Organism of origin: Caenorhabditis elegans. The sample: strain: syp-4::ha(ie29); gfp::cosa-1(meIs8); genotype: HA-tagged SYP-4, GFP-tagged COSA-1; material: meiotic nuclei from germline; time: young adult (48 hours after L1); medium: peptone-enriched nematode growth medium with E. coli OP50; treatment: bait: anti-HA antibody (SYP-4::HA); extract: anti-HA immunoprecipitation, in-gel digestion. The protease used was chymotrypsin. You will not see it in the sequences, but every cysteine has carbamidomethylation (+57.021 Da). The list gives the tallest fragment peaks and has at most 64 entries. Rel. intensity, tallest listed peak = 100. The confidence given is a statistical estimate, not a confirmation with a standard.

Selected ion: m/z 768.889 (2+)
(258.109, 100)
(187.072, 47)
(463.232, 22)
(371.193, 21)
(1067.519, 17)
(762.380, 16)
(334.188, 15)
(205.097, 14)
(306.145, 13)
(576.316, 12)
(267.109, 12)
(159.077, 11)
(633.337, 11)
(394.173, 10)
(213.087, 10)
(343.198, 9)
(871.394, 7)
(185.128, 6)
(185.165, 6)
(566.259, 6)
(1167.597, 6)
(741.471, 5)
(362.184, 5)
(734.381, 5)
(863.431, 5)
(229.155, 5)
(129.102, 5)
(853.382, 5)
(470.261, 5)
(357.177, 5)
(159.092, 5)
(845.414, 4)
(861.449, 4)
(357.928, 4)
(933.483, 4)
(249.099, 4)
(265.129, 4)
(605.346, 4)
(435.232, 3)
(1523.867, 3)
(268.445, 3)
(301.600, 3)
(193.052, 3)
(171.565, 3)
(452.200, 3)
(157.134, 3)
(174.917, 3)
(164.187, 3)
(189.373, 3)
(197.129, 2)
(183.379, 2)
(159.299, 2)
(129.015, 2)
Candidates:
1. DAALVPVHELGETW [secure, 99%]
Mods: none
Formula: C70H105N17O22
Theoretical neutral mass: 1535.7620 Da
Matched intensity: 69%
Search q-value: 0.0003
Measured neutral mass: 1535.763 Da
Peak labels: y1 +W = 205.097 | y2 +T = 306.145 | y7 = 871.394 | y9 +PV = 1067.519 | b2 +DA = 187.072 | b3 +A = 258.109 | b4 +L = 371.193 | b5 +V = 470.261 | y7-H2O = 853.382 | a2 = 159.077 | a4 = 343.198 | int(AL-CO) = 157.134 | int(AL) = 185.128 | int(VP) = 197.129 | int(HE-H2O) = 249.099 | int(HE) = 267.109 | int(PVH) = 334.188 | int(PVHE) = 463.232 | int(PVHEL) = 576.316 | int(PVHELG) = 633.337 | imm W = 159.092